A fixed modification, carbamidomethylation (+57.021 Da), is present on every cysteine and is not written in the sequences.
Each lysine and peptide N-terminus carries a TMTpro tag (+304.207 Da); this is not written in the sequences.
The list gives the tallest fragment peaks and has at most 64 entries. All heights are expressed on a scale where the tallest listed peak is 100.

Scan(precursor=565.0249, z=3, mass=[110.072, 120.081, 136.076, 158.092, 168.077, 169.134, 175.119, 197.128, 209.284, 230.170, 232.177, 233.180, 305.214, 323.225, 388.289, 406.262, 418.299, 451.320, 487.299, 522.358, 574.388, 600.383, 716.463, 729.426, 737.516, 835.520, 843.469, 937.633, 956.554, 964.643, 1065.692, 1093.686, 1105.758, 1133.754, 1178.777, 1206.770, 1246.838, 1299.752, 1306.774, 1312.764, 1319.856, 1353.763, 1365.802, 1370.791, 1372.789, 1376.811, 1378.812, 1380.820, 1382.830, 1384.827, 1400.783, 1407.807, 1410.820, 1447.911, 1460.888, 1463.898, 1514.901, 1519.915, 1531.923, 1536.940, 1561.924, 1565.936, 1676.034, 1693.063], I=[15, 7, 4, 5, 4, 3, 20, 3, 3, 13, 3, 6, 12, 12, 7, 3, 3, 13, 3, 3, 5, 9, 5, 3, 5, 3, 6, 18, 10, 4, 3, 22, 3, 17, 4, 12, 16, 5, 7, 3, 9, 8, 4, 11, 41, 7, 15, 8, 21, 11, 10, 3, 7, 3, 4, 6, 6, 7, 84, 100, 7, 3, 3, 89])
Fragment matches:
* 175.119 = y1 +R
* 487.299 = y4 +LQA
* 600.383 = y5 +I
* 729.426 = y6 +E
* 843.469 = y7 +N
* 956.554 = y8 +L
* 737.516 = b1 +K
* 964.643 = b3 +LN
* 1093.686 = b4 +E
* 1206.770 = b5 +I
* 1319.856 = b6 +L
* 1447.911 = b7 +Q
* 158.092 = y1-NH3
* 1065.692 = a4
* 1178.777 = a5
* 1693.063 = precursor
* 305.214 = cleaved tag
Candidate: KLNEILQAR - probable
Modifications: only the fixed ones; Elemental formula: C63[13C]14H135N17[15N]4O20; Calculated mass: 1692.0543 Da; Intensity explained: 28%; Bonds covered: 8 of 8; Source protein: Eukaryotic translation initiation factor 3 subunit C (LOC103050361, A0A9F2KTP4); Neutral mass: 1692.053 Da

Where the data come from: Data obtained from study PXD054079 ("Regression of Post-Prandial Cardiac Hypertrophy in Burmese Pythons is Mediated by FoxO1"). Origin (species): Python bivittatus. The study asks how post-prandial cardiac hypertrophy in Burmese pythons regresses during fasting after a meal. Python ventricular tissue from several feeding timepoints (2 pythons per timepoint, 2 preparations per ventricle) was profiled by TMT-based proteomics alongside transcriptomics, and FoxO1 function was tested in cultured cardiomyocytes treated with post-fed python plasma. Proteolysis: trypsin. Instrument used: Q Exactive HF-X. The software merged each recognised isotope cluster into one peak at charge 1.